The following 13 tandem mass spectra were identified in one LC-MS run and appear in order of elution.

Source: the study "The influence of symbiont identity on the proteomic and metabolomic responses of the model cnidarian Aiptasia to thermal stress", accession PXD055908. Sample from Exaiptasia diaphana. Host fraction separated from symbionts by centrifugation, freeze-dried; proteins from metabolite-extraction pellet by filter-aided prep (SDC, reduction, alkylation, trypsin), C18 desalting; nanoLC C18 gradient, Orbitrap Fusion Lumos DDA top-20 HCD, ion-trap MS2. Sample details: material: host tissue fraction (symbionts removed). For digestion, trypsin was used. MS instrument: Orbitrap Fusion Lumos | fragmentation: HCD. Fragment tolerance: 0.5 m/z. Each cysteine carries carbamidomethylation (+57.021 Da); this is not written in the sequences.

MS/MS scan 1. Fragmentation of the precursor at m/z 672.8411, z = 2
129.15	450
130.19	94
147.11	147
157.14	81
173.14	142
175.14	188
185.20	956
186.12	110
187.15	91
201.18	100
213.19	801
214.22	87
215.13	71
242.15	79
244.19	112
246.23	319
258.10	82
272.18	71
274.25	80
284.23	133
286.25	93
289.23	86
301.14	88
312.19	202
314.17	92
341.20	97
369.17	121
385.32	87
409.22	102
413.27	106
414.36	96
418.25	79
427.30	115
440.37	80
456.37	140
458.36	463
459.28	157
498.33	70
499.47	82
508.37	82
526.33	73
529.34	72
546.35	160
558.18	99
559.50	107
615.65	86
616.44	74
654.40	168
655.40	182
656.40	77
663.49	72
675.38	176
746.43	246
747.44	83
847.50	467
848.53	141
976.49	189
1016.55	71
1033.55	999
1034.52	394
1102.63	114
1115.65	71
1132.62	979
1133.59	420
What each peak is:
175.14: y1 +R
289.23: y2 +N
418.25: y3 +E
546.35: y4 +Q
675.38: y5 +E
746.43: y6 +A
847.50: y7 +T
976.49: y8 +E
1033.55: y9 +G
1132.62: y10 +V
213.19: b2 +VI
312.19: b3 +V
369.17: b4 +G
498.33: b5 +E
157.14: y1-H2O
272.18: y2-NH3
529.34: y4-NH3
1016.55: y9-NH3
1115.65: y10-NH3
185.20: a2
284.23: a3
747.44: y6 iso1
848.53: y7 iso1
1034.52: y9 iso1
1133.59: y10 iso1
Call: VIVGETAEQENR
ID confidence: 99%
Molecular formula: C55H93N17O22
Error: -0.3 ppm

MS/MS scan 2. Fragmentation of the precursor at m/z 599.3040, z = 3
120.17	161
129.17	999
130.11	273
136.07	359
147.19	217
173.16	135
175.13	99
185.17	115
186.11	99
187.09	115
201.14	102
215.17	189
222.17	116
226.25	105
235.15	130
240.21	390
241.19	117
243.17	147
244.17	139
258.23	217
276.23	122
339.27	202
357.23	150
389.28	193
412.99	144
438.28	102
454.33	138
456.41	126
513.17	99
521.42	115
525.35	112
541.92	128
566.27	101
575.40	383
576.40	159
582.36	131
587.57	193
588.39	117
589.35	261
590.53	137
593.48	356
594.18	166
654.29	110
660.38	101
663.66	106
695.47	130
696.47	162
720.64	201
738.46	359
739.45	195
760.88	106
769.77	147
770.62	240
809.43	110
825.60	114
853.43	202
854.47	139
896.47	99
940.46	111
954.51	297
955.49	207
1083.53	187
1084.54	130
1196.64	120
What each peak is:
147.19: y1 +K
276.23: y2 +E
389.28: y3 +L
575.40: y5 +GE
738.46: y6 +Y
853.43: y7 +D
954.51: y8 +T
1083.53: y9 +E
1196.64: y10 +L
720.64: y12²⁺ +DK
258.23: b2 +EK
357.23: b3 +V
129.17: y1-H2O
240.21: b2-H2O
339.27: b3-H2O
454.33: b4-H2O
582.36: b5-H2O
696.47: b6-NH3
412.99: b7-H2O²⁺
695.47: b6-H2O or b12-H2O²⁺
760.88: b13²⁺ or y13-H2O²⁺
593.48: precursor-H2O³⁺
136.07: imm(Y)
576.40: y5 iso1
739.45: y6 iso1
854.47: y7 iso1
955.49: y8 iso1
1084.54: y9 iso1
Call: EKVDKLETDYGELEK
ID confidence: 99%
Molecular formula: C78H126N18O30
Error: +0.8 ppm

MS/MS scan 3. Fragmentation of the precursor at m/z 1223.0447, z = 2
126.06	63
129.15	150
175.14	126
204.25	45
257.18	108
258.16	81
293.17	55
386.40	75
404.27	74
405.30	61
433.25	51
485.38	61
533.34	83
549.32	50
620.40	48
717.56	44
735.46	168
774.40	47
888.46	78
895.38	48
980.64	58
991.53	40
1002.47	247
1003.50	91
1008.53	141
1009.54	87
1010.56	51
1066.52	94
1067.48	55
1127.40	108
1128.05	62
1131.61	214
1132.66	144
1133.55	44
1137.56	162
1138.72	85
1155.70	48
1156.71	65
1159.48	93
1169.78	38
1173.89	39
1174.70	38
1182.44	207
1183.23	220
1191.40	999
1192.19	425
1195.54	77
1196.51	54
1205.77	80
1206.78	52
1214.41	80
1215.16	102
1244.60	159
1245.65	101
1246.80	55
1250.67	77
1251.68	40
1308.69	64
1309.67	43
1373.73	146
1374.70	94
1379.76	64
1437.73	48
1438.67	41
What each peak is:
175.14: y1 +R
549.32: y4 +NLM(ox)
1066.52: y8
1195.54: y9 +E
1308.69: y10 +L
1437.73: y11 +E
1159.48: y18²⁺
257.18: b2 +KK
404.27: b3 +F
533.34: b4 +E
620.40: b5 +S
735.46: b6 +D
895.38: b7 +C
1008.53: b8 +I
1137.56: b9 +E
1250.67: b10 +L
1379.76: b11 +E
386.40: b3-H2O
991.53: b8-NH3
980.64: a8
1009.54: b8 iso1
1067.48: y8 iso1
1138.72: b9 iso1
1196.51: y9 iso1
1251.68: b10 iso1
1309.67: y10 iso1
1438.67: y11 iso1
Call: KKFESDCIELENNCENLM(ox)R
ID confidence: 99%
Molecular formula: C99H161N29O37S3
Error: -0.9 ppm

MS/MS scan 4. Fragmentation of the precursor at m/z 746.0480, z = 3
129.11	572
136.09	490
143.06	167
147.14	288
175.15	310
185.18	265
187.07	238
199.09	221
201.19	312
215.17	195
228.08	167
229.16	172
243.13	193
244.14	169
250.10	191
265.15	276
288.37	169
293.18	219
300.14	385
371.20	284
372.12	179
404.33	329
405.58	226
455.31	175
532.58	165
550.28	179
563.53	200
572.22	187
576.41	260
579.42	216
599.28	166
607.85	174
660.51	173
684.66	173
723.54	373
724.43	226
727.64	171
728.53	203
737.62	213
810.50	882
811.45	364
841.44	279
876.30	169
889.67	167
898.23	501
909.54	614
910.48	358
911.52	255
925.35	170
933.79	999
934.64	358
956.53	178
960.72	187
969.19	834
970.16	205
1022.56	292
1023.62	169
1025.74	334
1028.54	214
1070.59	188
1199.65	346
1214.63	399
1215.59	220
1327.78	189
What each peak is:
175.15: y1 +R
404.33: y3 +KT
576.41: y5 +GD
723.54: y6 +F
810.50: y7 +S
909.54: y8 +V
455.31: y8²⁺
898.23: y16²⁺
933.79: y17²⁺ +A
969.19: y18²⁺ +A
1025.74: y19²⁺ +L
187.07: b2 +AD
300.14: b3 +L
371.20: b4 +A
572.22: b11²⁺
1214.63: b12 +A
607.85: b12²⁺
1327.78: b13 +I
563.53: b11-H2O²⁺
1022.56: y9 or b20-H2O²⁺
724.43: y6 iso1
811.45: y7 iso1
910.48: y8 iso1
1215.59: b12 iso1
Call: ADLAANTDRNTAIVSFGDKTR
ID confidence: 99%
Molecular formula: C93H154N30O34
Error: -1.0 ppm

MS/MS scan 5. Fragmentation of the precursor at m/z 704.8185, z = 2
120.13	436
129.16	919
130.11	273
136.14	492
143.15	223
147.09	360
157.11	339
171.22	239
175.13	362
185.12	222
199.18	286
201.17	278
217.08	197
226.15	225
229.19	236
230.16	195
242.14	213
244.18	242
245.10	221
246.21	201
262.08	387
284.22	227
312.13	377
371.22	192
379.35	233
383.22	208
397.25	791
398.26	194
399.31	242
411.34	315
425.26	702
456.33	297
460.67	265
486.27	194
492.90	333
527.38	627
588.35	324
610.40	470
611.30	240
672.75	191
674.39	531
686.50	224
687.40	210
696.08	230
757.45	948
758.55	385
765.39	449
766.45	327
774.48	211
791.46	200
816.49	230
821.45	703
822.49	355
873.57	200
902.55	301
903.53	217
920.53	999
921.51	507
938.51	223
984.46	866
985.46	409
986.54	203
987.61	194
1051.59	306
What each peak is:
175.13: y1 +R
262.08: y2 +S
399.31: y3 +H
456.33: y4 +G
527.38: y5 +A
674.39: y6 +M(ox)
821.45: y7 +F
411.34: y7²⁺
984.46: y8 +Y
492.90: y8²⁺
312.13: b3 +(pyro)-QEA
425.26: b4 +I
588.35: b5 +Y
157.11: y1-H2O
244.18: y2-H2O
284.22: a3
397.25: a4
696.08: precursor-H2O²⁺
120.13: imm(F)
136.14: imm(Y)
822.49: y7 iso1
985.46: y8 iso1
Call: (pyro)-QEAIYFM(ox)AGHSR
ID confidence: 99%
Molecular formula: C62H89N17O19S
Error: -1.2 ppm

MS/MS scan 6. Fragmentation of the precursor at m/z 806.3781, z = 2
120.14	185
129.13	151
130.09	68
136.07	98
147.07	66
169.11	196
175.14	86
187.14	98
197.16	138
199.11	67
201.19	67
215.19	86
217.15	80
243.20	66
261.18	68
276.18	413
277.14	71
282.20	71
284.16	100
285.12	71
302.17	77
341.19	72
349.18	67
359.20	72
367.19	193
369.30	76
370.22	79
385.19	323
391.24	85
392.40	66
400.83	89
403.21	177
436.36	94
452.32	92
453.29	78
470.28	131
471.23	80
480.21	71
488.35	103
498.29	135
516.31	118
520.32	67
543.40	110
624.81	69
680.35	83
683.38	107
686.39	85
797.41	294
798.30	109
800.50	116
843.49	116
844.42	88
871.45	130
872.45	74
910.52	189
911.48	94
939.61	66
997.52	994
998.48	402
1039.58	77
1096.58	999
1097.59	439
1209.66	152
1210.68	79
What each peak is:
175.14: y1 +R
276.18: y2 +T
391.24: y3 +D
520.32: y4 +E
683.38: y5 +Y
797.41: y6 +N
910.52: y7 +I
997.52: y8 +S
1096.58: y9 +V
1209.66: y10 +I
187.14: b2 +EG
302.17: b3 +D
403.21: b4 +T
516.31: b5 +I
169.11: b2-H2O
284.16: b3-H2O
385.19: b4-H2O
498.29: b5-H2O
488.35: a5
136.07: imm(Y)
798.30: y6 iso1
998.48: y8 iso1
1097.59: y9 iso1
1210.68: y10 iso1
Call: EGDTIVSINYEDTR
ID confidence: 99%
Molecular formula: C67H106N18O28
Error: -0.5 ppm

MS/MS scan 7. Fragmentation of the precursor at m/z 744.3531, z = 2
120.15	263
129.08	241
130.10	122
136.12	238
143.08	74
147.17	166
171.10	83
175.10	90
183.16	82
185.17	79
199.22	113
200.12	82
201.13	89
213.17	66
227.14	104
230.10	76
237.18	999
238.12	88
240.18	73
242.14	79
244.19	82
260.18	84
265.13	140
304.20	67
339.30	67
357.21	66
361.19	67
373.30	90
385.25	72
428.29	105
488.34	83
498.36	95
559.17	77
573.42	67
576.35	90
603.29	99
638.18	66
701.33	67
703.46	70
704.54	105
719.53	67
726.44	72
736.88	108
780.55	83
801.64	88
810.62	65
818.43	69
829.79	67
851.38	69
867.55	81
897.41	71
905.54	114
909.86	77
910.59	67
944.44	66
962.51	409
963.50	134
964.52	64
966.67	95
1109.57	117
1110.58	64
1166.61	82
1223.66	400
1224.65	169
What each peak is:
147.17: y1 +K
260.18: y2 +L
373.30: y3 +I
488.34: y4 +D
603.29: y5 +D
704.54: y6 +T
818.43: y7 +N
905.54: y8 +S
962.51: y9 +G
1109.57: y10 +F
1166.61: y11 +G
1223.66: y12 +G
265.13: b2 +TY
129.08: y1-H2O
242.14: y2-H2O
944.44: y9-H2O
304.20: b3-H2O
361.19: b4-H2O
237.18: a2
498.36: a5
120.15: imm(F)
136.12: imm(Y)
963.50: y9 iso1
1110.58: y10 iso1
1224.65: y12 iso1
Call: TYGGFGSNTDDILK
ID confidence: 99%
Molecular formula: C65H98N16O24
Error: -1.6 ppm

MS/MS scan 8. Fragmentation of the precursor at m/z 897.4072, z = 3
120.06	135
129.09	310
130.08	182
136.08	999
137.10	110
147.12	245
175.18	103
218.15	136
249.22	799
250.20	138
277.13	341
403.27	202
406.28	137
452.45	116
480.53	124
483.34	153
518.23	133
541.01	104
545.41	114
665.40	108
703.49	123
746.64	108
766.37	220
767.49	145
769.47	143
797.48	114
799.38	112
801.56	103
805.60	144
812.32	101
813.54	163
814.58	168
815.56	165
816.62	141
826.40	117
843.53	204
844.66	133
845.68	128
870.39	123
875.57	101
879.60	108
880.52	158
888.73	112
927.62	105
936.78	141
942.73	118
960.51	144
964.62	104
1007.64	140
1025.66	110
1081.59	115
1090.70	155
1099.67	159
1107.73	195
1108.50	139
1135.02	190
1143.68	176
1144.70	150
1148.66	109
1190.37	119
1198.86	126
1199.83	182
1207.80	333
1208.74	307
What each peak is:
147.12: y1 +K
218.15: y2 +A
403.27: y4 +NA
518.23: y5 +D
665.40: y6 +F
766.37: y7 +T
960.51: y9 +GH
801.56: y14²⁺
879.60: y15²⁺ +R
1107.73: y19²⁺
1207.80: y21²⁺ +EA
277.13: b2 +YL
406.28: b3 +E
545.41: b9²⁺
129.09: y1-H2O
249.22: a2
120.06: imm(F)
136.08: imm(Y)
Call: YLEANNDIRDDYTFGHTFDNAAK
ID confidence: 99%
Molecular formula: C118H168N32O41
Error: -1.7 ppm

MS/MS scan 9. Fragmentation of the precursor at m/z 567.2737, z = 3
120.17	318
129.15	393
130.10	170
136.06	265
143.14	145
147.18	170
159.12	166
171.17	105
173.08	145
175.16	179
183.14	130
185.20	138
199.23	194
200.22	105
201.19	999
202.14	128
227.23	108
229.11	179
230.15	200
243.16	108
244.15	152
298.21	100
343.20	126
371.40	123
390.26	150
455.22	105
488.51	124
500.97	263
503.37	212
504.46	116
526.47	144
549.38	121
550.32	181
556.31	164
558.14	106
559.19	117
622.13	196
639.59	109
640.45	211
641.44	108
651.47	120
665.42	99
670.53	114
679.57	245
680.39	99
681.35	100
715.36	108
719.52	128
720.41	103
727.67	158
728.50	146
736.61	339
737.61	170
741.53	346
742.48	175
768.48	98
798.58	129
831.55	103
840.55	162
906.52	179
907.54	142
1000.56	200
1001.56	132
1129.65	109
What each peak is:
175.16: y1 +R
390.26: y3 +SQ
503.37: y4 +L
640.45: y5 +H
741.53: y6 +T
840.55: y7 +V
1000.56: y8 +C
500.97: y8²⁺
1129.65: y9 +E
622.13: y10²⁺ +L
679.57: y11²⁺ +D
736.61: y12²⁺ +N
229.11: b2 +DL
343.20: b3 +N
201.19: a2
371.40: y6²⁺ or y9-H2O³⁺
641.44: y5 iso1
742.48: y6 iso1
1001.56: y8 iso1
Call: DLNDLECVTHLSQR
ID confidence: 99%
Molecular formula: C69H114N22O26S
Error: -0.2 ppm

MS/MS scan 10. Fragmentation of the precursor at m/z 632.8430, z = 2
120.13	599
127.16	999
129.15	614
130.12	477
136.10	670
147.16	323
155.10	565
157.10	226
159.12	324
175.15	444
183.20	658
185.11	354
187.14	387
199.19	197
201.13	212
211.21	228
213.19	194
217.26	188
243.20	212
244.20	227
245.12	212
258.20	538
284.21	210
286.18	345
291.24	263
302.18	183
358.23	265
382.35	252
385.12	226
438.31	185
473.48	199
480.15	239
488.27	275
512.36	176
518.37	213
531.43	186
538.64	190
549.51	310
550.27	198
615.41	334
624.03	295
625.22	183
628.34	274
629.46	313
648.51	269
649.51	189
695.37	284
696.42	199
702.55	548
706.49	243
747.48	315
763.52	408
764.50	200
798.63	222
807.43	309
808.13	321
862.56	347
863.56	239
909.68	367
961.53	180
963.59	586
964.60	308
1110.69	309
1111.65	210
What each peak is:
147.16: y1 +K
549.51: y5
648.51: y6 +V
747.48: y7 +V
862.56: y8 +D
963.59: y9 +T
1110.69: y10 +F
155.10: b2 +GP
302.18: b3 +F
518.37: b5 +TD
129.15: y1-H2O
243.20: y2-NH3
531.43: y5-H2O
473.48: y9-H2O²⁺
284.21: b3-H2O
127.16: a2
624.03: precursor-H2O²⁺
120.13: imm(F)
863.56: y8 iso1
964.60: y9 iso1
1111.65: y10 iso1
Call: GPFTDVVTSTLK
ID confidence: 99%
Molecular formula: C57H93N13O19
Error: +0.3 ppm

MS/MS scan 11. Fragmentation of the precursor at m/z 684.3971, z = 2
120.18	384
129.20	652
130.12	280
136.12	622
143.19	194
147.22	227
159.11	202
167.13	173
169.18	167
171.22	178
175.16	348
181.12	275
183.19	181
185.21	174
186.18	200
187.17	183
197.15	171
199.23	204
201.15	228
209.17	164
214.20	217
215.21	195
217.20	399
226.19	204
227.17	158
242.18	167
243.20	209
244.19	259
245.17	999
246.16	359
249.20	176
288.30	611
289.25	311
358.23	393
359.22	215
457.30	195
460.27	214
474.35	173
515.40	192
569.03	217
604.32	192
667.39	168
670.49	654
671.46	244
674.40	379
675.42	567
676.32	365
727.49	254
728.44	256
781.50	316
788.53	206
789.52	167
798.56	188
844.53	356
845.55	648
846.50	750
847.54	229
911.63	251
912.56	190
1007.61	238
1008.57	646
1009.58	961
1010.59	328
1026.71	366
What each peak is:
147.22: y1 +K
460.27: y4 +SLL
670.49: y6 +PL
798.56: y7 +Q
911.63: y8 +I
1026.71: y9 +D
214.20: b2 +VN
457.30: b4 +QD
129.20: y1-H2O
242.18: y2-H2O
243.20: y2-NH3
197.15: b2-NH3
186.18: a2
675.42: precursor-H2O²⁺
671.46: y6 iso1
Call: VNQDIQPLSLLK
ID confidence: 99%
Molecular formula: C61H106N16O19
Error: -1.7 ppm

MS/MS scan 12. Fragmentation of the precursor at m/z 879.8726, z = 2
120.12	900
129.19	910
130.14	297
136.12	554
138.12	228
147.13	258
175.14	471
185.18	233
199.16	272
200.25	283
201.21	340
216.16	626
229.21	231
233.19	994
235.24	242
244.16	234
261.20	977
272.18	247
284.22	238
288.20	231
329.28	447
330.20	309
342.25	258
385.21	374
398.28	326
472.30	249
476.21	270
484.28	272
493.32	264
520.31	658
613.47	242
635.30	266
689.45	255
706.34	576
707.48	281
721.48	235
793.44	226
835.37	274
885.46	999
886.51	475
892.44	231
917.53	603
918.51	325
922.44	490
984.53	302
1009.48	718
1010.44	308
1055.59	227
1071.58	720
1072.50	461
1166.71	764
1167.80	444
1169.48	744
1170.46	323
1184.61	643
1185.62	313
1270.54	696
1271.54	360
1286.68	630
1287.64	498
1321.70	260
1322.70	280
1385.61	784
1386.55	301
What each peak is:
175.14: y1 +R
520.31: y5
635.30: y6 +D
706.34: y7 +A
835.37: y8 +E
922.44: y9 +S
1009.48: y10 +S
1169.48: y11 +C
1270.54: y12 +T
1385.61: y13 +D
261.20: b2 +FL
342.25: y4-H2O
244.16: b2-NH3
472.30: b4-NH3
233.19: a2
707.48: y7 iso1
1010.44: y10 iso1
1170.46: y11 iso1
1271.54: y12 iso1
1386.55: y13 iso1
Call: FLIDTCSSEADCGAGR
ID confidence: 99%
Molecular formula: C70H111N21O28S2
Error: -2.4 ppm

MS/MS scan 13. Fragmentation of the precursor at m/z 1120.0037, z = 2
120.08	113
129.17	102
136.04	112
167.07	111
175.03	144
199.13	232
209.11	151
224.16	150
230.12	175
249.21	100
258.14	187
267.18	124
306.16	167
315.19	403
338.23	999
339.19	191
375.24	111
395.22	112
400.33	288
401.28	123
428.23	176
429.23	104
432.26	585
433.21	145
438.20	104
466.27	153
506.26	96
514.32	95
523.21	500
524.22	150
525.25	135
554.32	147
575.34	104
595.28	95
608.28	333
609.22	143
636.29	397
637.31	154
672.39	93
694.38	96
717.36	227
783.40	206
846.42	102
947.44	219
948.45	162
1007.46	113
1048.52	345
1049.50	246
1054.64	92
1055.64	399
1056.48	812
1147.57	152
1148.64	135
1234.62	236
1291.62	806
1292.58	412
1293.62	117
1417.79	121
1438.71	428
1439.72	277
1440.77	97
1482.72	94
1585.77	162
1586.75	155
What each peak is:
175.03: y1 +R
338.23: y2 +Y
554.32: y4 +TD
717.36: y5 +Y
846.42: y6 +E
947.44: y7 +T
1048.52: y8 +T
1147.57: y9 +V
1234.62: y10 +S
1291.62: y11 +G
1438.71: y12 +F
1585.77: y13 +F
1055.64: y18²⁺
948.45: b8
209.11: b2-H2O
306.16: b3-H2O
466.27: b4-H2O
523.21: b5-H2O
636.29: b6-H2O
783.40: b7-H2O
199.13: a2
120.08: imm(F)
136.04: imm(Y)
524.22: b5-H2O iso1
637.31: b6-H2O iso1
1049.50: y8 iso1
1148.64: y9 iso1
1439.72: y12 iso1
1586.75: y13 iso1
Call: EPPCGLFFGSVTTEYTDYR
ID confidence: 99%
Molecular formula: C101H143N23O33S
Error: -0.5 ppm